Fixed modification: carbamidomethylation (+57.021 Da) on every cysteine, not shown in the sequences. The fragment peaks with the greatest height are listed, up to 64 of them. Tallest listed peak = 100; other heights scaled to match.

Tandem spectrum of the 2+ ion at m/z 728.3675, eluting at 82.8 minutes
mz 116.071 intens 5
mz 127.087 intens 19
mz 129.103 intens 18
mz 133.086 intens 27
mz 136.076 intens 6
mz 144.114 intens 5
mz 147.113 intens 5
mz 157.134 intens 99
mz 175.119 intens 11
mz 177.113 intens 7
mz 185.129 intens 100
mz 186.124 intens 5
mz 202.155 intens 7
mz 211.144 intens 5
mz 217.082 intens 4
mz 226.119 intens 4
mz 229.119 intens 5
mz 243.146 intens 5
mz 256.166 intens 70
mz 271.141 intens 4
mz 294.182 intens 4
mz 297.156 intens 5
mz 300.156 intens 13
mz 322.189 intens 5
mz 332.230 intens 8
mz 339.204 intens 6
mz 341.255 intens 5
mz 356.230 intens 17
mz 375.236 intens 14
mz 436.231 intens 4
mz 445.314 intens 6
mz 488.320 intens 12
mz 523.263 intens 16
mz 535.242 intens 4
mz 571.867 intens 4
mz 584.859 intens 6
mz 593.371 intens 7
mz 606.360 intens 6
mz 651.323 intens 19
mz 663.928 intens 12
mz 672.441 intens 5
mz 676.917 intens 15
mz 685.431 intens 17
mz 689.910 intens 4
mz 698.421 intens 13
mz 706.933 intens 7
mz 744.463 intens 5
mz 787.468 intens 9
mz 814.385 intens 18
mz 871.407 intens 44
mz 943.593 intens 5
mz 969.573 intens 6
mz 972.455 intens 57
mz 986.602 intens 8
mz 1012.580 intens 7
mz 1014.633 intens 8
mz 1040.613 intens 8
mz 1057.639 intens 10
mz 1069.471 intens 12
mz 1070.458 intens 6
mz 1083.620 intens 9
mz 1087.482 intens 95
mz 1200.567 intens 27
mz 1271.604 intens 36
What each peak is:
ion	m/z
y1 +R	175.12
y2 +F	322.19
y3 +N	436.23
y4 +S	523.26
y5 +Q	651.32
y6 +Y	814.39
y7 +G	871.41
y8 +T	972.46
y9 +D	1087.48
y10 +I	1200.57
y11 +A	1271.60
b2 +AI	185.13
b3 +A	256.17
y9-H2O	1069.47
y9-NH3	1070.46
y9-H2O++	535.24
a2	157.13
int DT	217.08
int ID	229.12
int AID	300.16
Y immonium	136.08
Matches:
1. AIAIDTGYQSNFR: near certain
Molecular formula: C64H98N18O21
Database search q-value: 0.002
Protein's organism: Candidatus Nitrospira
Precursor neutral mass: 1454.720 Da
Order not fixed by the main ion series: A1-I2

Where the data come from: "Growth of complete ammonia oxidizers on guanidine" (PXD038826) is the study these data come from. The biological material was derived from Candidatus Nitrospira inopinata. Digestion of the proteins employed trypsin. The measurements used Q Exactive HF as the mass spectrometer and HCD for fragmentation.